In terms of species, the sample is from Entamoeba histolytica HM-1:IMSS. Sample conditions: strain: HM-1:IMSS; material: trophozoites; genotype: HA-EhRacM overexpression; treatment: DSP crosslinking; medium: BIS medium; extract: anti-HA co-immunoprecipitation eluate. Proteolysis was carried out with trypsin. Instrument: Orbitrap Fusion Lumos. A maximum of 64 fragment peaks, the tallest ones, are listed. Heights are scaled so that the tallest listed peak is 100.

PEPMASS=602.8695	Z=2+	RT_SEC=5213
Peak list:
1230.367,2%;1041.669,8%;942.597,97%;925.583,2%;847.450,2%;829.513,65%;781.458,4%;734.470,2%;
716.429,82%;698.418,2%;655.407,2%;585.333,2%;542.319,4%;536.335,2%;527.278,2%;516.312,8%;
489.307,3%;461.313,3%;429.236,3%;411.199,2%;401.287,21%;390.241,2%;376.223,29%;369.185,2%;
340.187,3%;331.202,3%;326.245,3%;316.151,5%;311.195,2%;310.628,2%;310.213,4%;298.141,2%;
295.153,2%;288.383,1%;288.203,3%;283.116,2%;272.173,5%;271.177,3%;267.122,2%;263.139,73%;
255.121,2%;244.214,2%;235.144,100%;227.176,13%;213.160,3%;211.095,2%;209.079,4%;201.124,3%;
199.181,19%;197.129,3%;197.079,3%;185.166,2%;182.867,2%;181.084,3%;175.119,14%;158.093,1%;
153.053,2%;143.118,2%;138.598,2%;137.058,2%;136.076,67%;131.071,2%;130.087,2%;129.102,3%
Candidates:
1. YVLLISDLLR | 99%
Modified residues: none
Chemical formula: C57H97N13O15
Explained intensity: 88%
Bonds covered: 8 of 9
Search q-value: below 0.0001
Neutral mass: 1203.724 Da
Residues whose order the peaks leave open: I5-S6
Fragment ions: 136.076 (Y immonium), 158.093 (y1-NH3), 175.119 (y1), 185.166 (internal-VL-CO), 199.181 (internal-LL-CO), 201.124 (internal-IS), 213.160 (internal-VL), 227.176 (internal-LL), 235.144 (a2), 263.139 (b2), 271.177 (y2-NH3), 288.203 (y2), 298.141 (internal-ISD-H2O), 316.151 (internal-ISD), 326.245 (internal-VLL), 376.223 (b3), 401.287 (y3), 429.236 (internal-LISD), 461.313 (a4), 489.307 (b4), 516.312 (y4), 585.333 (y5-H2O), 698.418 (y6-H2O), 716.429 (y6), 829.513 (y7), 942.597 (y8), 1041.669 (y9)